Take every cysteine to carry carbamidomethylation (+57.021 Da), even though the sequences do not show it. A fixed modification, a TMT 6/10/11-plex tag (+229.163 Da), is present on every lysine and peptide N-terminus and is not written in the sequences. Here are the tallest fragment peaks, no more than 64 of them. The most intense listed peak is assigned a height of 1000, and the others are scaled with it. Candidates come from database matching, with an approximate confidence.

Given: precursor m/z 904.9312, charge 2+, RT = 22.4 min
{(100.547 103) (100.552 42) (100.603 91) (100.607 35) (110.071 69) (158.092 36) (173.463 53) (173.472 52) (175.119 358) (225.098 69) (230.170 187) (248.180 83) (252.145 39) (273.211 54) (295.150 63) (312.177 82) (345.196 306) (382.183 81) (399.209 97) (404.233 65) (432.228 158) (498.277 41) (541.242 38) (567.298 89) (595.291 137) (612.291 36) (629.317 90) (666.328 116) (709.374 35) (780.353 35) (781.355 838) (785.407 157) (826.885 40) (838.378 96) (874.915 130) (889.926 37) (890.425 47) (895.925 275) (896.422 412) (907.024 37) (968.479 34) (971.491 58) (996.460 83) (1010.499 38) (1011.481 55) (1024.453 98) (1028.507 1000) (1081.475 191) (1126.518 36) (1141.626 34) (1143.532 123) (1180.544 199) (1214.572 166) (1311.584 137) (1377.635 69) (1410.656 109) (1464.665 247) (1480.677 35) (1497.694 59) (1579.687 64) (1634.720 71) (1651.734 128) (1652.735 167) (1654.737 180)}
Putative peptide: DSYADGWGVMVSHR [confident]
Elemental formula: C76[13C]4H118N21[15N]O24S
Theoretical neutral mass: 1807.8515 Da
Intensity explained: 80%
Source protein: Enolase (CTHT_0067300, G0SGR6)
Species: Chaetomium thermophilum
Precursor neutral mass: 1807.848 Da
Order taken from the database: none
Peak identities: immonium H at 110.071, y1-NH3 at 158.092, y1 at 175.119, internal SH at 225.098, cleaved tag at 230.170, y2-NH3 at 295.150, y2 at 312.177, b1 at 345.196, y3-NH3 at 382.183, y3 at 399.209, a2 at 404.233, b2 at 432.228, y4 at 498.277, a3 at 567.298, b3 at 595.291, y5-NH3 at 612.291, y5 at 629.317, b4 at 666.328, b5 at 781.355, y7 at 785.407, b6 at 838.378, precursor-H2O++ at 895.925, precursor-NH3++ at 896.422, y8 at 971.491, a7 at 996.460, y9-H2O at 1010.499, y9-NH3 at 1011.481, b7 at 1024.453, y9 at 1028.507, b8 at 1081.475, y10-NH3 at 1126.518, y10 at 1143.532, b9 at 1180.544, y11 at 1214.572, b10 at 1311.584, y12 at 1377.635, b11 at 1410.656, y13 at 1464.665, b12 at 1497.694

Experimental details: Material from Thermochaetoides thermophila was analysed. Sample details: strain: CGMCC 3.17990; material: mycelium; medium: CCM medium; time: 3 days growth; temperature: 30, 50 and 55 °C mixed in one TMT set; fraction: 18. Digestion: trypsin. The mass spectrometer used was Q Exactive Plus, with HCD as the fragmentation method.